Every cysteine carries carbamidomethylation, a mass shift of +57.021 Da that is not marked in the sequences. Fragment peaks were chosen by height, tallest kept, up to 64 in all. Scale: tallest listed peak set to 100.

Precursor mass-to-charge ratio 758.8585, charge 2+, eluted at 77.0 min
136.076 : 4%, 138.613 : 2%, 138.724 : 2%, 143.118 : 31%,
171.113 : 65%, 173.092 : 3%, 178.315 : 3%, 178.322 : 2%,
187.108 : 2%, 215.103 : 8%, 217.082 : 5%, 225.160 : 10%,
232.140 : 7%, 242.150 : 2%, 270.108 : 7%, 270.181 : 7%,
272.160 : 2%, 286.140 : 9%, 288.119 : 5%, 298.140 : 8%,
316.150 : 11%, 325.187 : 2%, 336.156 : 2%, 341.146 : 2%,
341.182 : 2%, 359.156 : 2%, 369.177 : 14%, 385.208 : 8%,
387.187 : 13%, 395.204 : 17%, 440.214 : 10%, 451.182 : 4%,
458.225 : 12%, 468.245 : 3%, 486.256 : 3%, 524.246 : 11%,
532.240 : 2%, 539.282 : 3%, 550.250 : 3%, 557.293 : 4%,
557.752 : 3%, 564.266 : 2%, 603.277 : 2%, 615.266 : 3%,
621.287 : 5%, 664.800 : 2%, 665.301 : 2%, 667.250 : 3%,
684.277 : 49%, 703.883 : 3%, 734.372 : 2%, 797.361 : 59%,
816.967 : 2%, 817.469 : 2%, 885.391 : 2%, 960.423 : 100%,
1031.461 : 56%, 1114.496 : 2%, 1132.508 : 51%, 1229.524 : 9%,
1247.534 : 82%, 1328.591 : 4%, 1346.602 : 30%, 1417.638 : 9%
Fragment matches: 136.08 (Imm-Y) | 143.12 (a2) | 171.11 (b2) | 173.09 (TA internal) | 187.11 (VD-CO internal) | 215.10 (VD internal) | 217.08 (DT internal) | 232.14 (y2) | 270.11 (DTA-H2O internal) | 270.18 (b3) | 286.14 (AVD internal) | 288.12 (DTA internal) | 298.14 (VDT-H2O internal) | 316.15 (VDT internal) | 336.16 (TAY internal) | 385.21 (b4) | 387.19 (AVDT internal) | 395.20 (y3) | 451.18 (DTAY internal) | 468.25 (b5-H2O) | 486.26 (b5) | 524.25 (y4) | 539.28 (b6-H2O) | 557.29 (b6) | 557.75 (y9-H2O²⁺) | 615.27 (y10-H2O²⁺) | 664.80 (y11-H2O²⁺) | 665.30 (y11-H2O²⁺ M+1) | 667.25 (y5-NH3) | 684.28 (y5) | 797.36 (y6) | 960.42 (y7) | 1031.46 (y8) | 1114.50 (y9-H2O) | 1132.51 (y9) | 1229.52 (y10-H2O) | 1247.53 (y10) | 1328.59 (y11-H2O) | 1346.60 (y11) | 1417.64 (y12)
Ranking:
1. VAVDTAYLCEYRG | 0.99
Molecular formula: C66H101N17O22S; Calculated mass: 1515.7028 Da; Precursor error: -0.2 ppm; Intensity explained: 88%; Bonds covered: 11 of 12; Order not fixed by the main ion series: R12-G13

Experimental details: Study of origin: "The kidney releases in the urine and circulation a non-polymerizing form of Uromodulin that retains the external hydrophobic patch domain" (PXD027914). The enzyme used for digestion was trypsin. Frag. method: HCD.